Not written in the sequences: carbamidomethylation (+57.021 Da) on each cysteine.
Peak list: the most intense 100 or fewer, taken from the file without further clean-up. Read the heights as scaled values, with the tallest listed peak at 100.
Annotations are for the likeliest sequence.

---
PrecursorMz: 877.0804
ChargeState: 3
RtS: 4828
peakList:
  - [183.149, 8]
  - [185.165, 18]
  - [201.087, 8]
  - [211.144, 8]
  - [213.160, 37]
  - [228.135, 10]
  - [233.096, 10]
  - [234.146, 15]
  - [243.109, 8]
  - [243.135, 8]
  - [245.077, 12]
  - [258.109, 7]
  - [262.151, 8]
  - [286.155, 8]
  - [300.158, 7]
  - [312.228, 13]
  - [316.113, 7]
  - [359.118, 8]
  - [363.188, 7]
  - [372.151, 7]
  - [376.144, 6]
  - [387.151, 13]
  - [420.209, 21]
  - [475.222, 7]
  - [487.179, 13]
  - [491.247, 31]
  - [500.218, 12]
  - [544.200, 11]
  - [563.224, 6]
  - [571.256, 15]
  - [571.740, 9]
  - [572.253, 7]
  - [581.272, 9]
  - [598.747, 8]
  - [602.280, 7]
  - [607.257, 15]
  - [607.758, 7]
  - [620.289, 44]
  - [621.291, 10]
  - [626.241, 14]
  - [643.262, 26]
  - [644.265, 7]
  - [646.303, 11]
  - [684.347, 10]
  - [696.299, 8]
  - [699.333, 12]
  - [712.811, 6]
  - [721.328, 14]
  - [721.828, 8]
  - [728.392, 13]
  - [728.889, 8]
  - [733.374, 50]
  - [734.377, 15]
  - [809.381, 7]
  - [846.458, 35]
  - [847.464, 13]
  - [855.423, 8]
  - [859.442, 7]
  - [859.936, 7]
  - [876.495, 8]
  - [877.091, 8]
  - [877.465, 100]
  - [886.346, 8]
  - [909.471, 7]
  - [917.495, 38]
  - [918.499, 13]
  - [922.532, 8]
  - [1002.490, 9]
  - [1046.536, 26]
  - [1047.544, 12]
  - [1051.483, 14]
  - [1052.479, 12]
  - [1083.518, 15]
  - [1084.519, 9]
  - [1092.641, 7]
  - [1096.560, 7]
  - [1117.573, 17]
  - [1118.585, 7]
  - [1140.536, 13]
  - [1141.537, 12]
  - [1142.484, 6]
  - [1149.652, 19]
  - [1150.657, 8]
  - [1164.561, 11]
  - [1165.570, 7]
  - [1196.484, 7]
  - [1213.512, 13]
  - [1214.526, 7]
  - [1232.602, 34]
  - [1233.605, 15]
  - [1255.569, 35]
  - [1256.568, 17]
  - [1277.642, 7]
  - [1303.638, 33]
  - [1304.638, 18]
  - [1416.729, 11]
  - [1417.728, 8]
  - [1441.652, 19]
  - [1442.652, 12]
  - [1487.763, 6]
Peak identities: y2 at 234.146 | y3 at 363.188 | y4 at 420.209 | y5 at 491.247 | y6 at 620.289 | y7 at 733.374 | y8 at 846.458 | y9 at 917.495 | y10 at 1046.536 | y11 at 1117.573 | y12 at 1232.602 | y13 at 1303.638 | y14 at 1416.729 | y15 at 1487.763 | b2 at 245.077 | b3 at 359.118 | b4 at 487.179 | b5 at 544.200 | b6 at 643.262 | b8 at 886.346 | b10 at 1142.484 | b11 at 1213.512 | y6-H2O at 602.280 | b6-NH3 at 626.241 | b11-NH3 at 1196.484 | internal-AE at 201.087 | internal-NQ at 243.109 | internal-IE at 243.135 | internal-EQ at 258.109 | internal-LAD at 300.158 | internal-DAE at 316.113 | internal-ENQ at 372.151 | internal-ADAE at 387.151 | y6 13C at 621.291 | b6 13C at 644.265 | y7 13C at 734.377 | y8 13C at 847.464 | y9 13C at 918.499 | y10 13C at 1047.544 | y11 13C at 1118.585 | y12 13C at 1233.605 | y13 13C at 1304.638 | y14 13C at 1417.728
Match: DENQGVNEQQALADAEALIEAGESK
Conf.: confident
Modified residues: none | Calculated monoisotopic mass: 2628.2151 Da | Precursor mass error: +1.6 ppm | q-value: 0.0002 | From protein: Annexin (PSYICH_LOCUS8750, A0A9P0GAD9) | Position in protein: 168-192 | Protein's organism: Psylliodes chrysocephalus

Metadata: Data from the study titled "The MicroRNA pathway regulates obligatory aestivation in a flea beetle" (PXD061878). Organism(s): Psylliodes chrysocephalus. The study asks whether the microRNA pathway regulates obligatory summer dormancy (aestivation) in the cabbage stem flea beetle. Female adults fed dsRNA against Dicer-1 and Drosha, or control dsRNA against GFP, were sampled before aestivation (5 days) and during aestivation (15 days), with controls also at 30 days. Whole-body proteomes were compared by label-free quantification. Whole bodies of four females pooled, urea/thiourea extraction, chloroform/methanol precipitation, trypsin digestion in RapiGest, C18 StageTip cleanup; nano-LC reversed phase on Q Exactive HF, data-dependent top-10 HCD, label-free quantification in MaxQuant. Sample conditions: material: whole body, adult females (pool of 4). Enzymatic digestion was performed using trypsin. For these spectra the fragmentation method was HCD.